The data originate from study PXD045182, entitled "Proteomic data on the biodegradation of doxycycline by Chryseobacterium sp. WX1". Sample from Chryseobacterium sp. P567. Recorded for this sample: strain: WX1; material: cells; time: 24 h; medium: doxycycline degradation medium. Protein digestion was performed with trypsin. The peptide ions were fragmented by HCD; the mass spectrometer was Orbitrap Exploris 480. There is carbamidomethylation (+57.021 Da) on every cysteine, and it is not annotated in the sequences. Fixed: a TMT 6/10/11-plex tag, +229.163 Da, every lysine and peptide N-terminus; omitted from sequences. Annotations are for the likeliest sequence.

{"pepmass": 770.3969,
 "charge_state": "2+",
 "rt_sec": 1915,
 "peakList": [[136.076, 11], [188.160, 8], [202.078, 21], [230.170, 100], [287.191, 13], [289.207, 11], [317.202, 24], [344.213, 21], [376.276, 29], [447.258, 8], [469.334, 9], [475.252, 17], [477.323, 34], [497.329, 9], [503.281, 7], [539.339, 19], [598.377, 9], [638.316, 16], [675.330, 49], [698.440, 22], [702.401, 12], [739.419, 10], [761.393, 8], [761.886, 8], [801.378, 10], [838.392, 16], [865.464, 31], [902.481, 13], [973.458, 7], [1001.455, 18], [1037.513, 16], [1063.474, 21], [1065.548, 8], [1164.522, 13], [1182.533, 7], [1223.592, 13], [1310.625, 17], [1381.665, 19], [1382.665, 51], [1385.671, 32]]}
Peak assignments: 376.276 y1 +K, 477.323 y2 +T, 739.419 y4 +FD, 902.481 y5 +Y, 1065.548 y6 +Y, 344.213 b1 +N, 475.252 b2 +M, 638.316 b3 +Y, 801.378 b4 +Y, 1063.474 b6 +FD, 1164.522 b7 +T, 447.258 a2, 761.393 precursor-H2O++, 761.886 precursor-NH3++, 136.076 imm(Y), 230.170 tag ion
Best hit: NMYYFDTK (99%)
Chemical formula: C66[13C]8H108N12[15N]2O19S
Calculated monoisotopic mass: 1538.7845 Da
Precursor mass error: -3.4 ppm
Share of listed intensity explained: 43%
Bonds covered: 6 of 7
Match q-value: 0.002
Source protein: Histidine kinase (EU348_11355, A0A411DMZ9)
Protein positions: 151-158
Measured neutral mass: 1538.779 Da
Order not shown by the fragments: F5-D6